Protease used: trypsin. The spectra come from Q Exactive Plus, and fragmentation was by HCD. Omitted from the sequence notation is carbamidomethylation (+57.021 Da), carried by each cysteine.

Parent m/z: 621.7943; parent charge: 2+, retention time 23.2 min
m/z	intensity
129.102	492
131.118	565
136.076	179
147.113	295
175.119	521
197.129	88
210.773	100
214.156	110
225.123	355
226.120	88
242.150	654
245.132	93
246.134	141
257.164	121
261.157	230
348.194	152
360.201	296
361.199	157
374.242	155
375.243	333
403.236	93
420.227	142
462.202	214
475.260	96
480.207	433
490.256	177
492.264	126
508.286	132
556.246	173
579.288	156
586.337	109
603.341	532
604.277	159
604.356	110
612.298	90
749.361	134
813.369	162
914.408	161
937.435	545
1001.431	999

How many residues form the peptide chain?
It has 11 residues.

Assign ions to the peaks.
imm(Y) = 136.076, y1 = 175.119, a2 = 214.156, b2-NH3 = 225.123, b2 = 242.150, y4 = 492.264, y10-H2O 2+ = 556.246, y5 = 579.288, y7-CH4SO = 749.361, y7 = 813.369, y8 = 914.408, y9-CH4SO = 937.435, y9 = 1001.431

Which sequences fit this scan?
LQSTSM(+15.99)SGPYR, probability 0.99